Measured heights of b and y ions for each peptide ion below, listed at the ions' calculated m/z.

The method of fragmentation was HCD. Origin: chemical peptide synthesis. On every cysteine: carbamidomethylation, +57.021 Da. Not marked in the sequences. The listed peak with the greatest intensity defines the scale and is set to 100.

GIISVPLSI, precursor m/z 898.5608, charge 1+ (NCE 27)
171.113[3] b2
219.134[5] y2
284.197[8] b3
332.218[2] y3
371.229[9] b4
429.271[100] y4
470.297[6] b5
528.339[5] y5

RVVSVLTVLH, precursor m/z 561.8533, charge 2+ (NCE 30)
156.077[100] y1
269.161[32] y2
327.719[1] b6^2
355.245[2] b3
368.229[4] y3
378.242[7] b7^2
427.777[2] b8^2
469.277[3] y4
484.319[1] b9^2
541.346[3] b5
582.361[2] y5
654.430[6] b6
755.477[16] b7
854.546[41] b8
967.630[66] b9

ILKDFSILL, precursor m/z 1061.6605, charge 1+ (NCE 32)
227.175[17] b2
355.270[10] b3
470.297[61] b4
617.366[36] b5
704.398[100] b6
817.482[84] b7
835.492[20] y7
930.566[32] b8

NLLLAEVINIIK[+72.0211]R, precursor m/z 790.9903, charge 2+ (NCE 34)
175.119[25] y1
228.134[46] b2
341.218[67] b3
375.235[12] y2
454.302[8] b4
488.319[11] y3
525.340[3] b5
601.403[7] y4
654.382[4] b6
715.446[26] y5
753.451[5] b7
828.530[41] y6
927.599[36] y7
1056.641[52] y8
1127.678[100] y9
1240.762[72] y10
1353.846[20] y11

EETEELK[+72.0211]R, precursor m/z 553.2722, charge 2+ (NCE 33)
175.119[43] y1
259.092[25] b2
360.140[10] b3
373.706[1] y5^2
375.235[42] y2
424.230[4] y6^2
488.319[62] y3
489.183[1] b4
617.362[100] y4
618.225[1] b5
746.404[55] y5
847.452[89] y6
976.495[5] y7

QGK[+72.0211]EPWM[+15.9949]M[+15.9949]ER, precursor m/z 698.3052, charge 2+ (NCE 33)
175.119[74] y1
186.087[7] b2
386.203[5] b3
451.197[100] y3
515.246[11] b4
612.299[10] b5
1010.407[5] y7